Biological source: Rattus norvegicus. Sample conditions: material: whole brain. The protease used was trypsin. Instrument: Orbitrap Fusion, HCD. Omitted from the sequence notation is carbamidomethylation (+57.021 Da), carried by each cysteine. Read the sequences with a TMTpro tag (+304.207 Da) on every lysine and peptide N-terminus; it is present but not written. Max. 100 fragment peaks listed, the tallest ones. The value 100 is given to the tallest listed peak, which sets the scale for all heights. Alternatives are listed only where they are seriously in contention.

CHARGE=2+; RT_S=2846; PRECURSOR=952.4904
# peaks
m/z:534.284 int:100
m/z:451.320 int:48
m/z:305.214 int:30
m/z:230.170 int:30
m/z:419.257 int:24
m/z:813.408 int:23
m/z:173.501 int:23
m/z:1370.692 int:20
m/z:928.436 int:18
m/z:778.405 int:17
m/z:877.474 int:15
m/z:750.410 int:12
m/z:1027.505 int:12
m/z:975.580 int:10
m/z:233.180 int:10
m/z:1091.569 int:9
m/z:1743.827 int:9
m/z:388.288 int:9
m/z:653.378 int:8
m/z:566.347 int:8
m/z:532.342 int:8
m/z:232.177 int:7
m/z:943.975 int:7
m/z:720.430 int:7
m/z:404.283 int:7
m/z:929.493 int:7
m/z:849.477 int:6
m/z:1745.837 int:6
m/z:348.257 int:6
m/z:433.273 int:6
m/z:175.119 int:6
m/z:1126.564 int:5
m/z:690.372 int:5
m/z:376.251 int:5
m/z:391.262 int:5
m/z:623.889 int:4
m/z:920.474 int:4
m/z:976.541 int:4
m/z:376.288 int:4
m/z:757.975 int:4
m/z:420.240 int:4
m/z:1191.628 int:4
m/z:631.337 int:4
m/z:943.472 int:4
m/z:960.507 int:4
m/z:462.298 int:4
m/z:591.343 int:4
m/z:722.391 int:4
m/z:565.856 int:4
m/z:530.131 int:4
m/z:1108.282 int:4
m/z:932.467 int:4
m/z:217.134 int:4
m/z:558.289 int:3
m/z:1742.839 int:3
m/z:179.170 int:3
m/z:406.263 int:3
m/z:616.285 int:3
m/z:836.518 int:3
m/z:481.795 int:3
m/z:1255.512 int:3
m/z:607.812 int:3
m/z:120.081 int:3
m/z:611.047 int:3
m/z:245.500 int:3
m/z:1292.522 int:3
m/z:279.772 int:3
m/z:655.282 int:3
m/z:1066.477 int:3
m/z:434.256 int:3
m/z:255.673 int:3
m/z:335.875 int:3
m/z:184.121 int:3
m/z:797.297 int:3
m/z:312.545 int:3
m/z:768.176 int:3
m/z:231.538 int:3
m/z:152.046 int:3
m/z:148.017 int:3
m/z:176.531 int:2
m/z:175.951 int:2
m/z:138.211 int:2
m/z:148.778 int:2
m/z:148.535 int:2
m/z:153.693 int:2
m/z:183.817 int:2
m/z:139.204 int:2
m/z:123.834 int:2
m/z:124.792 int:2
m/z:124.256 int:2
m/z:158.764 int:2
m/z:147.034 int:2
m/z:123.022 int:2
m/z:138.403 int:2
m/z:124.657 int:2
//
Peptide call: NDPFVVDCSDK 0.99
Mods: only the fixed ones
Matched intensity: 54%
Source protein: AT-rich interaction domain 1A (Arid1a, D4A3E3)
Residues: 1826-1836
Observed mass: 1902.966 Da
Order not shown by the fragments: none
What each peak is: 451.320 y1, 566.347 y2, 653.378 y3, 813.408 y4, 928.436 y5, 1027.505 y6, 1126.564 y7, 1370.692 y9, 419.257 b1, 534.284 b2, 631.337 b3, 778.405 b4, 877.474 b5, 976.541 b6, 1091.569 b7, 391.262 a1, 750.410 a4, 849.477 a5, 943.975 precursor-NH3^2+, 558.289 int PFVVD, 120.081 imm(F), 305.214 intact tag